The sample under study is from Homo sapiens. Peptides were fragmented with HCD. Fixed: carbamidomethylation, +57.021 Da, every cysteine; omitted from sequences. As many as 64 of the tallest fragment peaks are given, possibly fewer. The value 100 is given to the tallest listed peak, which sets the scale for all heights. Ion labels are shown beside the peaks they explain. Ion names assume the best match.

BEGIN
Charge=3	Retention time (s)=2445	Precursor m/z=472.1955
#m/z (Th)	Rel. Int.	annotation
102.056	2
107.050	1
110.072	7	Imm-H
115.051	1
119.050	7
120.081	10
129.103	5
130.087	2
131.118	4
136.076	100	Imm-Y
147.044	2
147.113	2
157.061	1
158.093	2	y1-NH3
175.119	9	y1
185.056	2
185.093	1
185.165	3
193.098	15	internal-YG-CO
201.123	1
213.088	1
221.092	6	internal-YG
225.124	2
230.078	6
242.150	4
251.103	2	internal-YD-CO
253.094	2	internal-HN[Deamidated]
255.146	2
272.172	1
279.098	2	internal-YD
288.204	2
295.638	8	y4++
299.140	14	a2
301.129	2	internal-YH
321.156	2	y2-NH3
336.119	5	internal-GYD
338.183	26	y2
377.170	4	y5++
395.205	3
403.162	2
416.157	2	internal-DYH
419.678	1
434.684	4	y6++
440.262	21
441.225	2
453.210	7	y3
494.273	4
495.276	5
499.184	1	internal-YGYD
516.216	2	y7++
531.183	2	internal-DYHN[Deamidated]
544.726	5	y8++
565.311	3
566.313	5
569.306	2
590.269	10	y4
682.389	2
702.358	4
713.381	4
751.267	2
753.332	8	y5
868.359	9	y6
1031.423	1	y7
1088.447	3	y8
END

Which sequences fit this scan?
YYGYDYHN[Deamidated]YR [99%]

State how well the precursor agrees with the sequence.
m/z calculated: 472.1948. Resulting error: +1.5 ppm.

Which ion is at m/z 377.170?
The ion y5++ gives the peak at m/z 377.170; it corresponds to the last 5 residues (YHNYR), charge 2+.

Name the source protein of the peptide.
Heterogeneous nuclear ribonucleoprotein Q (SYNCRIP, O60506), residues 469 to 478.